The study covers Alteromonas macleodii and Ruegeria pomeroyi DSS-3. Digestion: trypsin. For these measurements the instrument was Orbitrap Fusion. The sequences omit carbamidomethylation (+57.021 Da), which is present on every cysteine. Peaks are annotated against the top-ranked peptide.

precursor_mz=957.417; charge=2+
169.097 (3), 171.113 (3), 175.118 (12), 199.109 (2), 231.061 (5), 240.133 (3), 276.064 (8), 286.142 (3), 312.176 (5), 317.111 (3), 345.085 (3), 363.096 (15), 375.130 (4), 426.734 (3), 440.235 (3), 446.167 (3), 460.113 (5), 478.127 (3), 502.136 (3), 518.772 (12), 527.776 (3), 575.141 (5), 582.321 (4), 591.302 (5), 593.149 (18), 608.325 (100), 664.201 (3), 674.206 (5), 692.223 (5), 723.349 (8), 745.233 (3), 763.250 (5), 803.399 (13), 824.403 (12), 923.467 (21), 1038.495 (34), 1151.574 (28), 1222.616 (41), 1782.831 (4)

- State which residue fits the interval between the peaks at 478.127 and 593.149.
  The gap equals 115.022 and corresponds to aspartate (D), which has a residue mass of 115.027.

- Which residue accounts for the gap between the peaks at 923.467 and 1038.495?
  Difference 115.028, in line with aspartate (D) (residue mass 115.027).

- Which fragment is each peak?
  175.118 is y1 +R | 312.176 is y2 +H | 440.235 is y3 +Q | 608.325 is y5 +PA | 723.349 is y6 +D | 824.403 is y7 +T | 923.467 is y8 +V | 1038.495 is y9 +D | 1151.574 is y10 +L | 1222.616 is y11 +A | 231.061 is b2 +DD | 478.127 is b4 +SC | 593.149 is b5 +D | 692.223 is b6 +V | 763.250 is b7 +A | 591.302 is y5-NH3 | 460.113 is b4-H2O | 575.141 is b5-H2O | 674.206 is b6-H2O | 745.233 is b7-H2O | 169.097 is internal PA | 171.113 is internal VA | 276.064 is internal CD | 345.085 is internal DSC-H2O | 363.096 is internal DSC | 375.130 is internal CDV | 446.167 is internal CDVA

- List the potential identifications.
  1. DDSCDVALDVTDPAQHR (secure)

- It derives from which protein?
  Oxidoreductase, short-chain dehydrogenase/reductase family (SPO3051, Q5LP01, Ruegeria pomeroyi), residues 33 to 49.